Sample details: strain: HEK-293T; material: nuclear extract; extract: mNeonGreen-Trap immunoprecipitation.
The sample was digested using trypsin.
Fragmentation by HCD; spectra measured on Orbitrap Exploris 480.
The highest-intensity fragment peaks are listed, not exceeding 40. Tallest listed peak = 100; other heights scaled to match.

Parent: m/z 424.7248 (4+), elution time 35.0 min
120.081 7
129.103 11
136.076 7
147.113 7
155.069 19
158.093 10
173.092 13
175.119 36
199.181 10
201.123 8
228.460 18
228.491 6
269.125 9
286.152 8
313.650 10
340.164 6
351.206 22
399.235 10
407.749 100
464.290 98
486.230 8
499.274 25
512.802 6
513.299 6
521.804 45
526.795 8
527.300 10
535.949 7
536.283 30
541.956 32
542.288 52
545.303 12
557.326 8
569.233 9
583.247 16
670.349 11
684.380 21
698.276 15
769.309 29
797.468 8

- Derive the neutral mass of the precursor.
  1694.870 Da, from (m/z − 1.00728) × 4.

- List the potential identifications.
  AEREN[Ammonia-loss]ADIIREQIR
Probability: 0.90

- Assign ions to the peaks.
  158.093: y1-NH3
173.092: a2
175.119: y1
286.152: int ER
340.164: b3-NH3
351.206: y5^2+
399.235: y3-NH3
407.749: y6^2+
464.290: y7^2+
486.230: b4
499.274: y12^3+
512.802: y8-H2O^2+
513.299: y8-H2O^2+ iso1
521.804: y8^2+
527.300: y4-H2O
542.288: y13^3+
545.303: y4
557.326: y9^2+
583.247: b5
670.349: y11^2+
684.380: y5-NH3
769.309: b7
797.468: y6-NH3

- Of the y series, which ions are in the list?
  y1, y4, y5, y6, y7, y8, y9, y11, y12 and y13.

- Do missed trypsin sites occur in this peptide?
  2, after R3 and R10.